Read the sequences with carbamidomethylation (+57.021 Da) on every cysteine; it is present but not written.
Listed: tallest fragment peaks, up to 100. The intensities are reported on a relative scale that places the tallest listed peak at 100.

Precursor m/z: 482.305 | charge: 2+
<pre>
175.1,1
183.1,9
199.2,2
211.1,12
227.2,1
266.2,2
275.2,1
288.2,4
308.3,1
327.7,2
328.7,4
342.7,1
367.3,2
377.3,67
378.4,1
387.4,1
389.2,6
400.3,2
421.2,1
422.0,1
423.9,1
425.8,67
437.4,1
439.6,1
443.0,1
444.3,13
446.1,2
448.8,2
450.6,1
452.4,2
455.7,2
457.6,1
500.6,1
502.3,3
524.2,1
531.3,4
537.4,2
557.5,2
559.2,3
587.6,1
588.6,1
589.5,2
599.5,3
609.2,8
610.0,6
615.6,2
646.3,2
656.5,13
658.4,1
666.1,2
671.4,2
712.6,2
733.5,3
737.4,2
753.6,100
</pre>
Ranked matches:
1) LPPPAISLR: 99%
Modifications: none
Molecular formula: C45H78N12O11
Explained intensity: 72%
Precursor neutral mass: 962.595 Da
Residues the ladder does not order: P4-S7, L8-R9
Identified fragments: 183.1 a2 | 211.1 b2 | 288.2 y2 | 328.7 y6^2+ | 377.3 y7^2+ | 425.8 y8^2+ | 656.5 y6 | 753.6 y7

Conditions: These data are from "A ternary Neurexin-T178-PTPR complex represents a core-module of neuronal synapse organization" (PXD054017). Species listed for the study: Mus musculus and Rattus norvegicus. Sample details: material: brain membrane fraction; treatment: affinity purification with anti-CAC1E; method: Orbitrap Elite, CID top10. The proteins had been digested by trypsin. Dissociation method: CID. Fragment tolerance: 0.5 m/z.